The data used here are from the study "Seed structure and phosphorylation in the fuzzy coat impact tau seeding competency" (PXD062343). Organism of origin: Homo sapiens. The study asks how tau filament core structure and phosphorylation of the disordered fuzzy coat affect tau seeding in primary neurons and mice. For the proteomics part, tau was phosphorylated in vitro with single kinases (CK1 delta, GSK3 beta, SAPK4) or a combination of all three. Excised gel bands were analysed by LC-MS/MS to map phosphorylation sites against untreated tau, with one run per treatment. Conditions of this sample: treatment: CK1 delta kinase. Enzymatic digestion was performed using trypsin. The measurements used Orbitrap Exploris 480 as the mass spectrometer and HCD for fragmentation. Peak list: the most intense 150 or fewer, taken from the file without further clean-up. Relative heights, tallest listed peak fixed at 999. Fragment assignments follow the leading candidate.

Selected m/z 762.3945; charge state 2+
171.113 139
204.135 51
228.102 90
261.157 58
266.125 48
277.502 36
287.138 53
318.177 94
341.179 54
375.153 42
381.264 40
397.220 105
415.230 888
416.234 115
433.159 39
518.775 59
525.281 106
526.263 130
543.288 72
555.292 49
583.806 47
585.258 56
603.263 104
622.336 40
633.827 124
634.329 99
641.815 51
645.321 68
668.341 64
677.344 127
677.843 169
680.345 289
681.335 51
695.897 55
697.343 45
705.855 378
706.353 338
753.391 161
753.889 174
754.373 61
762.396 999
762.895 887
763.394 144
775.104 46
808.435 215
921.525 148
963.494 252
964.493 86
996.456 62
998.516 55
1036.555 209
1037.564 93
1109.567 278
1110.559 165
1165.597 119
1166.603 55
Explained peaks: b2 (171.113), y2 (204.135), y3 (261.157), int. HQ (266.125), y4 (318.177), b4-H2O (341.179), int. GSTE (375.153), y5 (415.230), y5+i (416.234), int. STEN(+0.98) (433.159), y10²⁺ (518.775), y6-NH3 (526.263), y6 (543.288), b10²⁺ (555.292), b6-H2O (585.258), b6 (603.263), y12²⁺ (633.827), y12²⁺+i (634.329), y13-H2O²⁺ (668.341), y13²⁺ (677.344), y13²⁺+i (677.843), y7 (680.345), y14-NH3²⁺ (697.343), y14²⁺ (705.855), y14²⁺+i (706.353), precursor-H2O²⁺ (753.391), precursor-NH3²⁺ (753.889), precursor²⁺ (762.396), precursor²⁺+i (762.895), precursor²⁺+2i (763.394), y8 (808.435), y9 (921.525), b9-H2O (963.494), b9-H2O+i (964.493), y10 (1036.555), y10+i (1037.564), b10 (1109.567), y11 (1165.597), y11+i (1166.603)
Plausible peptides:
* IGSTEN(+0.98)LKHQPGGGK (prob. 0.99)
Monoisotopic mass: 1522.7740 Da | Matched intensity: 87% | Cleavages seen: 13 of 14 | Organism: Homo sapiens | Order taken from the database: G14-K15